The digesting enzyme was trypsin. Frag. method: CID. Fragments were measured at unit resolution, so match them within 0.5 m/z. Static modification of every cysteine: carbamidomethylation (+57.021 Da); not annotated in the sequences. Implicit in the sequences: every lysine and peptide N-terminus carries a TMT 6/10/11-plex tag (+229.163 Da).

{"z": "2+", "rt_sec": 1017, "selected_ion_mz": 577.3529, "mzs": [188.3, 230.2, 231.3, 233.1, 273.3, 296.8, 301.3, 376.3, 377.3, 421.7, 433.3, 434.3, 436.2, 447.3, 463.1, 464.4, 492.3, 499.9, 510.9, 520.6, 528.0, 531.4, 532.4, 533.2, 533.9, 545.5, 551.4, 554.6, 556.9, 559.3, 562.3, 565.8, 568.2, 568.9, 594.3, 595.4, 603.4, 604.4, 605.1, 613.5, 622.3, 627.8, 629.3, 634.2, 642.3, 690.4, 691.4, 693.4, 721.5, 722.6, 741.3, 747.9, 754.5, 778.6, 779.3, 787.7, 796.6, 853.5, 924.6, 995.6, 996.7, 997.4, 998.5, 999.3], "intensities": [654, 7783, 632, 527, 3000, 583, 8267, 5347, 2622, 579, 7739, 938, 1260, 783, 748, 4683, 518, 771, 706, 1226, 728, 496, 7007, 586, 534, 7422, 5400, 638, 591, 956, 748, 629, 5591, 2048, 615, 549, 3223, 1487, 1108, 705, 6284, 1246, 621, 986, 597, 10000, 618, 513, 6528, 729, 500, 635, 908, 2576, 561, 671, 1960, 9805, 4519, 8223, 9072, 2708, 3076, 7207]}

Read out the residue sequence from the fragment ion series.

Neutral mass 1152.691 Da (precursor m/z 577.3529, 2+).

y series, read from the C-terminus, starting from water plus a proton (19.018):
y1 376.3: +357.3 = K(+229.16)
y2 433.3: +57.0 = G
y3 532.4: +99.1 = V
y4 603.4: +71.0 = A
y5 690.4: +87.0 = S
y6 853.5: +163.1 = Y
Gap from the last y ion to MH+: 300.2 = A with the terminal +229.16

With a proton (1.007) as the starting point, the b ladder from the N-terminus reads:
b1 301.3: +300.3 = A with the terminal +229.16
b2 464.4: +163.1 = Y
b3 551.4: +87.0 = S
b4 622.3: +70.9 = A
b5 721.5: +99.2 = V
b6 778.6: +57.1 = G
From: last b ion; to: whole peptide (MH+ - H2O); difference: 357.1 = K(+229.16)

The sequence assigned to this spectrum is AYSAVGK, and its computed mass is 1152.691 Da.

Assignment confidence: 0.99
Annotated peaks: 273.3 a_1, 301.3 b_1, 376.3 y_1, 433.3 y_2, 434.3 y_2 M+1, 436.2 a_2, 447.3 b_2-17, 464.4 b_2, 532.4 y_3, 551.4 b_3, 568.2 prec-18(2+), 603.4 y_4, 604.4 y_4 M+1, 622.3 b_4, 690.4 y_5, 691.4 y_5 M+1, 721.5 b_5, 722.6 b_5 M+1, 778.6 b_6, 853.5 y_6